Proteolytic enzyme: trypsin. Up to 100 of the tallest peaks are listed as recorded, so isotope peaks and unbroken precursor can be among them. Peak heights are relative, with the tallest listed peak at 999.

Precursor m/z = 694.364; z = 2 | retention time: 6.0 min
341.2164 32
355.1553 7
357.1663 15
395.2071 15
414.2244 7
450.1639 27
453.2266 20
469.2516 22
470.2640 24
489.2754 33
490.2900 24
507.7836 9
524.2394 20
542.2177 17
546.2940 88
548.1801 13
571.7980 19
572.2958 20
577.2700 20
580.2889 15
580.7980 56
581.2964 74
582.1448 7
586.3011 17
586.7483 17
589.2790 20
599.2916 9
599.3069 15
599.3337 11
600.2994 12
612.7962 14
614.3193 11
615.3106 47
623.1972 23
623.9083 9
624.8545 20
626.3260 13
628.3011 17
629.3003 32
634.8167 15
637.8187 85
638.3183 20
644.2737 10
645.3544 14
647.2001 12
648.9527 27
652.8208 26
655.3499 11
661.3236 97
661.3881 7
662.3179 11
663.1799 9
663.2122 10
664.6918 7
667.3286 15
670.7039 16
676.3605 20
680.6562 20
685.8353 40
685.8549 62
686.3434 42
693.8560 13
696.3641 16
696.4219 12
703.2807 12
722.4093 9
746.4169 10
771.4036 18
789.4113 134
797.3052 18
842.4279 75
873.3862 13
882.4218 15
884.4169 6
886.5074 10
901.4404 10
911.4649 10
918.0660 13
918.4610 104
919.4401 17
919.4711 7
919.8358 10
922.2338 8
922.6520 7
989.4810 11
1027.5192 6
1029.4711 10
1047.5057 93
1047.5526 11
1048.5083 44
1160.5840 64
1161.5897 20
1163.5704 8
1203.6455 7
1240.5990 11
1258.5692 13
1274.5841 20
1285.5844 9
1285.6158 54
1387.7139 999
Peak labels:
y4 489.2754
y5 +G 546.2940
y6 +D 661.3236
y7 +K 789.4113
y7^2+ 395.2071
y8 +E 918.4610
y9 +E 1047.5057
y10 +L 1160.5840
y10^2+ 580.7980
y11^2+ +N 637.8187
b3 +LNL 341.2164
b4 +E 470.2640
b5 +E 599.3069
b7 +KD 842.4279
y7-H2O 771.4036
y8-NH3 901.4404
y10-H2O^2+ 571.7980
y11-NH3^2+ 629.3003
b4-NH3 453.2266
b5-H2O 581.2964
b8-NH3 882.4218
p-NH3^2+ 685.8549
p 1387.7139
y10-H2O^2+ M+1 572.2958
y11^2+ M+1 638.3183
y8 M+1 919.4711
y9 M+1 1048.5083
y10 M+1 1161.5897
Assignment: LNLEEKDGISNR (near certain, 99%)
Chemical formula: C57H98N18O22
Monoisotopic mass: 1386.7103 Da
Intensity explained: 67%
Bond coverage: 8 of 11
Organism: Plasmodium berghei
Precursor neutral mass: 1386.713 Da
Order taken from the database: I9-R12